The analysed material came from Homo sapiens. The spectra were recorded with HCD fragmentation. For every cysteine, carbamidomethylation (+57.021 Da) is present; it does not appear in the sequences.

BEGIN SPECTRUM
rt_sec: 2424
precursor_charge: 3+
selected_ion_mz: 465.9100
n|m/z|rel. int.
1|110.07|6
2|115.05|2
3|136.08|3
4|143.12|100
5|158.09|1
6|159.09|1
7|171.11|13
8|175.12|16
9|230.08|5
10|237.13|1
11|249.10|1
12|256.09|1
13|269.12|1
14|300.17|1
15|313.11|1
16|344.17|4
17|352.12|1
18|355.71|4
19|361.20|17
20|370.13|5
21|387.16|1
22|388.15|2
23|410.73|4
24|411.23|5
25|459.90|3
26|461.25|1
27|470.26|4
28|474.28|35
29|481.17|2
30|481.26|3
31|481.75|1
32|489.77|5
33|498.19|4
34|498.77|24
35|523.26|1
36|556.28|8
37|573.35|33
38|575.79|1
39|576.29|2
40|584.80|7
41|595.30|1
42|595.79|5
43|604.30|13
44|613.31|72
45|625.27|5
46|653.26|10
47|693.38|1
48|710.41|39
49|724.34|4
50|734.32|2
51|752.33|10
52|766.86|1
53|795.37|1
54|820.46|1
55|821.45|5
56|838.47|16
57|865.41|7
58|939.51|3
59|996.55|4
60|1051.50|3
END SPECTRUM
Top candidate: GIGGDGTQHVLWR - 99%
PTMs: none | Elemental formula: C61H94N20O18 | Calculated monoisotopic mass: 1394.7055 Da | Cleavages seen: 11 of 12 | From protein: Platelet-activating factor acetylhydrolase IB subunit alpha1 (PAFAH1B3, Q15102) | Protein positions: 71-83 | Precursor neutral mass: 1394.708 Da
Fragment matches: 110.07 (Imm-H); 115.05 (GG internal); 143.12 (a_2); 158.09 (y_1-NH3); 159.09 (Imm-W); 171.11 (b_2); 175.12 (y_1); 230.08 (GGD internal); 237.13 (HV internal); 300.17 (LW internal); 344.17 (y_2-NH3); 355.71 (y_5 2+); 361.20 (y_2); 411.23 (y_6-NH3 2+); 459.90 (precursor-H2O 3+); 461.25 (y_7-H2O 2+); 470.26 (y_7 2+); 474.28 (y_3); 489.77 (y_8-H2O 2+); 498.77 (y_8 2+); 556.28 (y_9 2+); 573.35 (y_4); 575.79 (y_10-H2O 2+); 576.29 (y_10-NH3 2+); 584.80 (y_10 2+); 604.30 (y_11-H2O 2+); 613.31 (y_11 2+); 693.38 (y_5-NH3); 710.41 (y_5); 821.45 (y_6-NH3); 838.47 (y_6); 939.51 (y_7)